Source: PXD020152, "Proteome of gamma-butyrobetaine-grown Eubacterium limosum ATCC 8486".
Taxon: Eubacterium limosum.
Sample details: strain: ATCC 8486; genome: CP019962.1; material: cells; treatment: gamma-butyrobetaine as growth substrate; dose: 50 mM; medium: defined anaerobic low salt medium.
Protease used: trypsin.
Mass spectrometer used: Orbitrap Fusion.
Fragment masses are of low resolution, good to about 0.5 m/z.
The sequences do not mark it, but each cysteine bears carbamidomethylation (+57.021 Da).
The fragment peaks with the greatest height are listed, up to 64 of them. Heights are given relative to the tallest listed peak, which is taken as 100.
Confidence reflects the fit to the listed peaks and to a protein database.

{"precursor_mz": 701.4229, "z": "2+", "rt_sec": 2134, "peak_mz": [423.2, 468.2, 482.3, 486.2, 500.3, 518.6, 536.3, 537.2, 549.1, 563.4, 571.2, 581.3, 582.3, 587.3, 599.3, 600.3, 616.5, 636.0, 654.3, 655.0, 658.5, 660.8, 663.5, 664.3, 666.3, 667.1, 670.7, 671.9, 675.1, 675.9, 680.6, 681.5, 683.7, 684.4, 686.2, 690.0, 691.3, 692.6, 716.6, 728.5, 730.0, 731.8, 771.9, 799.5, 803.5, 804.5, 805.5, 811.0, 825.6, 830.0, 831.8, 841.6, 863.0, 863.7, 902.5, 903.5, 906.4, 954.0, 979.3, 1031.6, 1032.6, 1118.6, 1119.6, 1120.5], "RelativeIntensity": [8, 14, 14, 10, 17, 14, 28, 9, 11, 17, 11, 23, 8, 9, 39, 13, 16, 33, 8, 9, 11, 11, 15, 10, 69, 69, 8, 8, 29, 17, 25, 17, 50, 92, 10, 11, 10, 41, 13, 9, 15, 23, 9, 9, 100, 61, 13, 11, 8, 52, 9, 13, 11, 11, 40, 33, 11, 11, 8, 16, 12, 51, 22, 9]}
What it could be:
- LGISEVPAVLYIK, probability 99%
Monoisotopic mass: 1400.8279 Da
Error: +2.4 ppm
Share of listed intensity explained: 36%
Bonds covered: 7 of 12
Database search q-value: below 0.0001
Observed mass: 1400.831 Da
Order not fixed by the main ion series: L1-G2, P7-V9, Y11-K13
Identified fragments: y3+ (423.2), b5-H2O+ (482.3), b5+ (500.3), y4+ (536.3), y4+ 13C (537.2), b6-H2O+ (581.3), b6+ (599.3), b6+ 13C (600.3), y11++ (616.5), prec-H2O++ (692.6), y7+ (803.5), y7+ 13C (804.5), y8+ (902.5), y9+ (1031.6), y9+ 13C (1032.6), y10+ (1118.6), y10+ 13C (1119.6)